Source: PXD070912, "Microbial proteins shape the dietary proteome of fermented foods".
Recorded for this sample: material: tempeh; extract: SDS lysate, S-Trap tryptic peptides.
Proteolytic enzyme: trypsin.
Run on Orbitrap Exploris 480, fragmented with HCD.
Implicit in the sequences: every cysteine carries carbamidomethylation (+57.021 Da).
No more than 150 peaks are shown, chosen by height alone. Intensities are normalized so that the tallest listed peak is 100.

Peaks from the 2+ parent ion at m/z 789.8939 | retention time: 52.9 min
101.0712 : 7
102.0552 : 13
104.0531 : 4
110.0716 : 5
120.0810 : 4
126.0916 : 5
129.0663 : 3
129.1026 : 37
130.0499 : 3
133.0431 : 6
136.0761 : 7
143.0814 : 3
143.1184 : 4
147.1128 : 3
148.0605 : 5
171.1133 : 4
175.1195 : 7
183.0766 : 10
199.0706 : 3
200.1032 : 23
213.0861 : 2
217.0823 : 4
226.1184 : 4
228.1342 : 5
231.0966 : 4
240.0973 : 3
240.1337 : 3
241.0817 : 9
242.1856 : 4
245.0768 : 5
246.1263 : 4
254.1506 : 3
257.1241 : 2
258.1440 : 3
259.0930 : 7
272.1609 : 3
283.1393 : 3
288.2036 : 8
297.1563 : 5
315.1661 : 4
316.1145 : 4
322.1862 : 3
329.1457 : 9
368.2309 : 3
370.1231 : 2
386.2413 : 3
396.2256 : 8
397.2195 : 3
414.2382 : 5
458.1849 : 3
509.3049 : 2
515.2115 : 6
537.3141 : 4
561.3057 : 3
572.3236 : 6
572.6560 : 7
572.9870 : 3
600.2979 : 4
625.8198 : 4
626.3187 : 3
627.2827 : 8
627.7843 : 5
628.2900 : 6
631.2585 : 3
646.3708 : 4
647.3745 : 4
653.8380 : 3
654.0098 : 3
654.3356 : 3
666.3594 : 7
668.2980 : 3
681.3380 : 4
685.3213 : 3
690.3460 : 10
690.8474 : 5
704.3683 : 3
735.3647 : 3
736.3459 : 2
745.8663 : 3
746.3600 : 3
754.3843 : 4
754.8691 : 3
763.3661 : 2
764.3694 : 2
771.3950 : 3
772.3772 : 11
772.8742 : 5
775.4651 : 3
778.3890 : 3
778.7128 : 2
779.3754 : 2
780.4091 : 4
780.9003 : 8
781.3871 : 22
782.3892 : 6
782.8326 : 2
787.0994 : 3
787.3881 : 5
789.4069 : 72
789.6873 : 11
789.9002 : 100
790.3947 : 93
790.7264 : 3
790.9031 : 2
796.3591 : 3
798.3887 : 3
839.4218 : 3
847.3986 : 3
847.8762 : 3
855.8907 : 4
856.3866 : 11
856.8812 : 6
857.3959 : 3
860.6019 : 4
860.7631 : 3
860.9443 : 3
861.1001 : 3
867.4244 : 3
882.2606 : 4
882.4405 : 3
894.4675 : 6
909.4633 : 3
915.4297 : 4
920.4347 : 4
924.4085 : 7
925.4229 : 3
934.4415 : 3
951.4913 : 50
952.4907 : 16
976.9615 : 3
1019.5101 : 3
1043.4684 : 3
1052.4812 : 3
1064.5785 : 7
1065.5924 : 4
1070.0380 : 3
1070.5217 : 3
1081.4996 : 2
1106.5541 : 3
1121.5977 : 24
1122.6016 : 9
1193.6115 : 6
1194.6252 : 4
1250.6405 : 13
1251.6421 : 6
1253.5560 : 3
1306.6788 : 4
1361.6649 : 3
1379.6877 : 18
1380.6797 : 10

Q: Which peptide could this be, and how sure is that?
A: AQEEGIGIDESKFR (high)

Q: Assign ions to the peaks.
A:
ion	m/z
immonium Q	101.0712
immonium E	102.0552
immonium F	120.0810
int GI-CO	143.1184
int GI	171.1133
y1	175.1195
b2-NH3	183.0766
int ES-H2O	199.0706
b2	200.1032
int ES	217.0823
int GIG	228.1342
int EE-CO	231.0966
int EE-H2O	241.0817
int DE	245.0768
int EE	259.0930
int EEG	316.1145
y2	322.1862
b3	329.1457
b4	458.1849
b5	515.2115
y4	537.3141
y10 2+	561.3057
y11 2+	625.8198
y11 2+ isotope	626.3187
y5	666.3594
b7-NH3	668.2980
y12-H2O 2+	681.3380
b7	685.3213
y12 2+	690.3460
y12 2+ isotope	690.8474
y13-NH3 2+	745.8663
y13 2+	754.3843
y6-H2O	763.3661
y6-H2O isotope	764.3694
prec-H2O 2+	780.9003
y6	781.3871
y6 isotope	782.3892
y7	894.4675
y8	951.4913
y8 isotope	952.4907
y9	1064.5785
y10	1121.5977
y10 isotope	1122.6016
y11	1250.6405
y11 isotope	1251.6421
y12-H2O	1361.6649
y12	1379.6877
y12 isotope	1380.6797

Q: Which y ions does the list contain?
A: y1, y2, y4, y5, y6, y7, y8, y9, y10, y11, y12 and y13.

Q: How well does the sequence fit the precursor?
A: The m/z calculates to 789.8916, so the error is +3.0 ppm.

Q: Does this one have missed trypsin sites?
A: 1 (after K12).

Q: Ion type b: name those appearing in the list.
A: b2, b3, b4, b5 and b7.